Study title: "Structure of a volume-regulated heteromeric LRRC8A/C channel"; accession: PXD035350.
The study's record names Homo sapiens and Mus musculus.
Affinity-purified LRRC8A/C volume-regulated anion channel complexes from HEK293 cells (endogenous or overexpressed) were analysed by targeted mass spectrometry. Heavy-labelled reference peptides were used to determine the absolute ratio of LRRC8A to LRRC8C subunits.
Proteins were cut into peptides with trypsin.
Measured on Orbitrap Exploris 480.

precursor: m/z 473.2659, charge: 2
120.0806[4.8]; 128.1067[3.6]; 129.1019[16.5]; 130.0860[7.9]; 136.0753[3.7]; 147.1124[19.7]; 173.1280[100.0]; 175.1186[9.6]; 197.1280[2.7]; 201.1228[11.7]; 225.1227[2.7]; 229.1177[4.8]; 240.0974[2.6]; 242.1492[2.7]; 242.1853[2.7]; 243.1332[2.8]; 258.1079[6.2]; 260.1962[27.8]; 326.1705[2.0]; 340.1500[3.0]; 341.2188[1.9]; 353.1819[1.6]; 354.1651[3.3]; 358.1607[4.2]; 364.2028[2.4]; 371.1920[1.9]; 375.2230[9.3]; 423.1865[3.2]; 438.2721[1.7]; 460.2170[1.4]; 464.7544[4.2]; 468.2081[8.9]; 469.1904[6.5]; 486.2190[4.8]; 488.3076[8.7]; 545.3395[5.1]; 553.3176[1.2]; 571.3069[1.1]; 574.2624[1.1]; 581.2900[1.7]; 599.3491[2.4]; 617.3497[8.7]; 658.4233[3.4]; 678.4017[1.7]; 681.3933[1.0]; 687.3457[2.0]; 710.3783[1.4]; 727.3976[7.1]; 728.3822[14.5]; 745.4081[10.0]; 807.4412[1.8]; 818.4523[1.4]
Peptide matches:
1) SLQELDLK, very strong, 99%
PTMs: none
Molecular formula: C41H72N10O15
Theoretical neutral mass: 944.5179 Da
Bond coverage: 6 of 7
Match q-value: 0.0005
Termini: one end was not made by the enzyme
Fragment matches:
120.0806[4.8] "none"; 128.1067[3.6] "none"; 129.1019[16.5] "y(1)-H2O"; 130.0860[7.9] "y(1)-NH3"; 136.0753[3.7] "none"; 147.1124[19.7] "y(1)"; 173.1280[100.0] "a(2)"; 175.1186[9.6] "none"; 197.1280[2.7] "none"; 201.1228[11.7] "b(2)"; 225.1227[2.7] "internal EL-H2O"; 229.1177[4.8] "internal LD"; 240.0974[2.6] "internal QE-H2O"; 242.1492[2.7] "internal LQ"; 242.1853[2.7] "y(2)-H2O"; 243.1332[2.8] "internal EL"; 258.1079[6.2] "internal QE"; 260.1962[27.8] "y(2)"; 326.1705[2.0] "none"; 340.1500[3.0] "internal ELD-H2O"; 341.2188[1.9] "none"; 353.1819[1.6] "internal LQE-H2O"; 354.1651[3.3] "none"; 358.1607[4.2] "internal ELD"; 364.2028[2.4] "y(6)-H2O++"; 371.1920[1.9] "internal LQE"; 375.2230[9.3] "y(3)"; 423.1865[3.2] "none"; 438.2721[1.7] "none"; 460.2170[1.4] "none"; 464.7544[4.2] "precursor-NH3++"; 468.2081[8.9] "none"; 469.1904[6.5] "none"; 486.2190[4.8] "internal QELD"; 488.3076[8.7] "y(4)"; 545.3395[5.1] "none"; 553.3176[1.2] "none"; 571.3069[1.1] "b(5)"; 574.2624[1.1] "none"; 581.2900[1.7] "none"; 599.3491[2.4] "none"; 617.3497[8.7] "y(5)"; 658.4233[3.4] "none"; 678.4017[1.7] "none"; 681.3933[1.0] "none"; 687.3457[2.0] "none"; 710.3783[1.4] "none"; 727.3976[7.1] "y(6)-H2O"; 728.3822[14.5] "y(6)-NH3"; 745.4081[10.0] "y(6)"; 807.4412[1.8] "none"; 818.4523[1.4] "none"